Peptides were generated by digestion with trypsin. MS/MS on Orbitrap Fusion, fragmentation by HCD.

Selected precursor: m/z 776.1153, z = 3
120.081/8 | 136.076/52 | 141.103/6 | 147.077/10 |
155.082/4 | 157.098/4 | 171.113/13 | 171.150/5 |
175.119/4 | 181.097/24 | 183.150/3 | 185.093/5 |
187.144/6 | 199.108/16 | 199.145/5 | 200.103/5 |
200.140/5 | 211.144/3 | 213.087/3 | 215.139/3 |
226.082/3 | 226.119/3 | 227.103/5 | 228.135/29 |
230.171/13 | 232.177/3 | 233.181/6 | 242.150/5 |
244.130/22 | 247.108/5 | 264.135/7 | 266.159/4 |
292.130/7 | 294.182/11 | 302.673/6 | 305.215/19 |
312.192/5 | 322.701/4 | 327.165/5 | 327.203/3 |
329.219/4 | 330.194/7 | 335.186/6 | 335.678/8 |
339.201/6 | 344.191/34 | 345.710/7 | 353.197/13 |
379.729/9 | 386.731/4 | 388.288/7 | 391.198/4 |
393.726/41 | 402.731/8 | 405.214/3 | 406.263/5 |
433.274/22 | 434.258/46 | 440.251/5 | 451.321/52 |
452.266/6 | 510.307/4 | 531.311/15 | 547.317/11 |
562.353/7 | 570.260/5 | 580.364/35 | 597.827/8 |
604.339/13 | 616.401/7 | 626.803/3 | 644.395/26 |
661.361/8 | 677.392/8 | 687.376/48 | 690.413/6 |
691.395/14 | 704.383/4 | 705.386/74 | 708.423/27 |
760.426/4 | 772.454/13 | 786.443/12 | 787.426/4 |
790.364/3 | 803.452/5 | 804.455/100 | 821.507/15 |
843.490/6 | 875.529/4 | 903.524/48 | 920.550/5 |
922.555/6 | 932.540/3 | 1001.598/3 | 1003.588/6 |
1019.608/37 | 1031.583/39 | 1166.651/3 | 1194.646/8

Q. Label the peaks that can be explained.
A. y1 +K(+304.21) = 451.321 | y2 +E = 580.364 | y3 +Q = 708.423 | y4 +L = 821.507 | y5 +T = 922.555 | y6 +P = 1019.608 | y6^2+ = 510.307 | b1 +(+304.21)-Q = 433.274 | b2 +N = 547.317 | b3 +G = 604.339 | b4 +T = 705.386 | b5 +V = 804.455 | b6 +V = 903.524 | b7 +Q = 1031.583 | b8 +Y = 1194.646 | y2-18 = 562.353 | y3-18 = 690.413 | y3-17 = 691.395 | y3-18^2+ = 345.710 | y6-18 = 1001.598 | b4-18 = 687.376 | b5-18 = 786.443 | b5-17 = 787.426 | a4 = 677.392 | a6 = 875.529 | a7 = 1003.588 | a8 = 1166.651 | PT-28 internal = 171.113 | VV-28 internal = 171.150 | PT-18 internal = 181.097 | LP-28 internal = 183.150 | TL-28 internal = 187.144 | PT internal = 199.108 | VV internal = 199.145 | VQ-28 internal = 200.140 | LP internal = 211.144 | TL internal = 215.139 | VQ internal = 228.135 | LQ internal = 242.150 | QY-28 internal = 264.135 | QY internal = 292.130 | LPT-18 internal = 294.182 | LPT internal = 312.192 | VVQ internal = 327.203 | VQY internal = 391.198 | QYL internal = 405.214 | PTLQ internal = 440.251 | Y immonium = 136.076 | cleaved tag = 305.215

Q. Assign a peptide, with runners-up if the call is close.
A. (+304.21)-QNGTVVQYLPTLQEK(+304.21)
ID confidence: almost certain

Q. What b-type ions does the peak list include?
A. b1, b2, b3, b4, b5, b6, b7 and b8.